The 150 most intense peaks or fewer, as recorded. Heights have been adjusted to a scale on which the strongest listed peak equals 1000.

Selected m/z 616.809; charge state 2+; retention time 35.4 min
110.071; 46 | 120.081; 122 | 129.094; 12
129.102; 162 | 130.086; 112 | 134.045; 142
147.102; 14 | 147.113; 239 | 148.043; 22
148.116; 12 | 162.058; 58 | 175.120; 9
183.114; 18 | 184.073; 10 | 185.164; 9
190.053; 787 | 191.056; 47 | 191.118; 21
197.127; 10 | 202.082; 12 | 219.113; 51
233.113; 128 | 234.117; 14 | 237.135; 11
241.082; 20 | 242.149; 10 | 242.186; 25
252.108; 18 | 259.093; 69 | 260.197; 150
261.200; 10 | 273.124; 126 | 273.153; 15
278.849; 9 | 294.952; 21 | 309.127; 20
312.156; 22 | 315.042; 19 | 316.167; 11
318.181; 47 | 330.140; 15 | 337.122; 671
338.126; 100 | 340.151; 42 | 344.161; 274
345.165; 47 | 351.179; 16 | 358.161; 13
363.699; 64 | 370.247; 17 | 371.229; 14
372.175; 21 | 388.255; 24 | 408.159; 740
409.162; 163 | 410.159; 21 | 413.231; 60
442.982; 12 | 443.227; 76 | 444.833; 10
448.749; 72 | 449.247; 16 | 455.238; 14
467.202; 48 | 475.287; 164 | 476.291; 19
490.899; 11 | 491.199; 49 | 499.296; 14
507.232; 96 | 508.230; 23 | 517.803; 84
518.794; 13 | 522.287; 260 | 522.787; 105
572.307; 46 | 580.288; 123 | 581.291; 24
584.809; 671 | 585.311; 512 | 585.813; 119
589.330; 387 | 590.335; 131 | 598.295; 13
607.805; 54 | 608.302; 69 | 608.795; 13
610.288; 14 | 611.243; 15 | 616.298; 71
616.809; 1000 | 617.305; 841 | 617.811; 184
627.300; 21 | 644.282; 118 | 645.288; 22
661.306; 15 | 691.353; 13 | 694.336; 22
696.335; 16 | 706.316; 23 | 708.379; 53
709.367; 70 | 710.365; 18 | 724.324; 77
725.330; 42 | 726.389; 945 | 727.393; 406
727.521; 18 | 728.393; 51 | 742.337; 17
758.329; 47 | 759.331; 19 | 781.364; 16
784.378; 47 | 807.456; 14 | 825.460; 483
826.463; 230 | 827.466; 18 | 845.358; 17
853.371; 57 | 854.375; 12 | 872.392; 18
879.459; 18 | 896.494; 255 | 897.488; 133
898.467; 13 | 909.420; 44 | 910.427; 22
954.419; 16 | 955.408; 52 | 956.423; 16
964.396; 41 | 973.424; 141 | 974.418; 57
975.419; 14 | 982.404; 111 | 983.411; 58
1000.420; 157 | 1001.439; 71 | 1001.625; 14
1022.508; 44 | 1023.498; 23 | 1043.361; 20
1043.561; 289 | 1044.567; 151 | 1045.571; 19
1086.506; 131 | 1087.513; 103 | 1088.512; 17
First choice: [Acetyl]-M[Oxidation]FAVHNSQLK
Assignment confidence: near certain, 99%
Also possible: none in contention
PTMs: acetylation on the N-terminus and oxidation on M1
Elemental formula: C54H85N15O16S
Calculated monoisotopic mass: 1231.6019 Da
Intensity explained: 86%
Bond coverage: 9 of 9
Protein match: Telomerase-binding protein EST1A (SMG6, Q86US8)
Species: Homo sapiens
Order taken from the database: none
Peak identities: 147.113 -> y1, 260.197 -> y2, 388.255 -> y3, 475.287 -> y4, 589.330 -> y5, 726.389 -> y6, 363.699 -> y6++, 825.460 -> y7, 413.231 -> y7++, 896.494 -> y8, 448.749 -> y8++, 1043.561 -> y9, 522.287 -> y9++, 190.053 -> b1, 337.122 -> b2, 408.159 -> b3, 507.232 -> b4, 644.282 -> b5, 758.329 -> b6, 845.358 -> b7, 973.424 -> b8, 1086.506 -> b9, 129.102 -> y1-H2O, 130.086 -> y1-NH3, 242.186 -> y2-H2O, 370.247 -> y3-H2O, 371.229 -> y3-NH3, 572.307 -> y5-NH3, 708.379 -> y6-H2O, 709.367 -> y6-NH3, 879.459 -> y8-NH3, 273.124 -> b2-CH4SO, 344.161 -> b3-CH4SO, 443.227 -> b4-CH4SO, 580.288 -> b5-CH4SO, 781.364 -> b7-CH4SO, 909.420 -> b8-CH4SO, 955.408 -> b8-H2O, 1022.508 -> b9-CH4SO, 162.058 -> a1, 309.127 -> a2, 584.809 -> prec-CH4SO++, 607.805 -> prec-H2O++, 616.809 -> prec++, 184.073 -> int. NS-H2O, 191.118 -> int. FA-CO, 202.082 -> int. NS, 219.113 -> int. FA, 237.135 -> int. VH, 242.149 -> int. QL, 252.108 -> int. HN, 318.181 -> int. FAV, 330.140 -> int. NSQ, 351.179 -> int. VHN, 455.238 -> int. FAVH, 467.202 -> int. HNSQ, 110.071 -> imm(H), 120.081 -> imm(F), 148.116 -> y1 iso1, 191.056 -> b1 iso1, 261.200 -> y2 iso1, 338.126 -> b2 iso1, 345.165 -> b3-CH4SO iso1, 409.162 -> b3 iso1, 449.247 -> y8++ iso1, 476.291 -> y4 iso1, 522.787 -> y9++ iso1, 581.291 -> b5-CH4SO iso1, 585.311 -> prec-CH4SO++ iso1, 585.813 -> prec-CH4SO++ iso2, 590.335 -> y5 iso1, 608.302 -> prec-H2O++ iso1, 617.305 -> prec++ iso1, 617.811 -> prec++ iso2, 645.288 -> b5 iso1, 710.365 -> y6-NH3 iso1, 727.393 -> y6 iso1, 728.393 -> y6 iso2, 759.331 -> b6 iso1, 826.463 -> y7 iso1, 827.466 -> y7 iso2, 910.427 -> b8-CH4SO iso1, 1044.567 -> y9 iso1, 1045.571 -> y9 iso2, 1087.513 -> b9 iso1, 1088.512 -> b9 iso2

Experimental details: Taxonomy: Homo sapiens. MS2 fragmentation method: HCD.